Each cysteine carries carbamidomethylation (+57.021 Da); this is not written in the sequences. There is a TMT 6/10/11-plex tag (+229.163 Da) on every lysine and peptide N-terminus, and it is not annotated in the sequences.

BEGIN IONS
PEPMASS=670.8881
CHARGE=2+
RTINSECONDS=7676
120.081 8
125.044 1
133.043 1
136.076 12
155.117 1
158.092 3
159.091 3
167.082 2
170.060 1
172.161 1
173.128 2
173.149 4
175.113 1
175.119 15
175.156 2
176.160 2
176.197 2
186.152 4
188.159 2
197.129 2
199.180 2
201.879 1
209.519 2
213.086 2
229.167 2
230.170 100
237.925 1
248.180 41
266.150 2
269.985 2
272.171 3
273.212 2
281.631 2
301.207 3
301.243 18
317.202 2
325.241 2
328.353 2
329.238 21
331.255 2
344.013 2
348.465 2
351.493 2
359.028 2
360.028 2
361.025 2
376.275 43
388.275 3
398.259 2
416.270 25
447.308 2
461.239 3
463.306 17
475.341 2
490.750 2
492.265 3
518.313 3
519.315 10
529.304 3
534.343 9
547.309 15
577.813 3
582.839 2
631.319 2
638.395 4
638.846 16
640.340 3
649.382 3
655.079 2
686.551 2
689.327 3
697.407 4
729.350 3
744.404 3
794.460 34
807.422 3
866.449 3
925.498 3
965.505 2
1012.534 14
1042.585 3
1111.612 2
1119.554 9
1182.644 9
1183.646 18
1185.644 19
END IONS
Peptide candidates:
1. VSMPYASK | 0.99
PTMs: only the fixed ones | Theoretical neutral mass: 1339.7576 Da | Error: +3.1 ppm | Matched intensity: 55% | Bond coverage: 7 of 7 | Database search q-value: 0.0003 | Protein: von Willebrand factor (VWF, P04275) | Measured neutral mass: 1339.762 Da | Residues whose order the peaks leave open: none
Marked peaks:
- whole tag, 230.170
- y1+, 376.275
- y5+, 794.460
- b2+, 416.270
- b1+, 329.238
- a1+, 301.243
- y2+, 463.306
- b3+, 547.309
- y7+, 1012.534
- Imm-Y, 136.076
- a3+, 519.315
- y3+, 534.343
- y4+, 697.407
- y6+, 925.498
- b3-H2O+, 529.304
- a2+, 388.275
- b5+, 807.422
- b2-H2O+, 398.259

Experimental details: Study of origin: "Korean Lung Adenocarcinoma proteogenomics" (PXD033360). Species: Homo sapiens. Conditions of this sample: material: lung tissue; clinical group: never-smoker lung adenocarcinoma without EGFR or ALK alteration; extract: tryptic peptides, high-pH reversed-phase fraction, global proteome; fraction: 19. Cleaved with trypsin. Fragmentation by HCD; spectra measured on Q Exactive.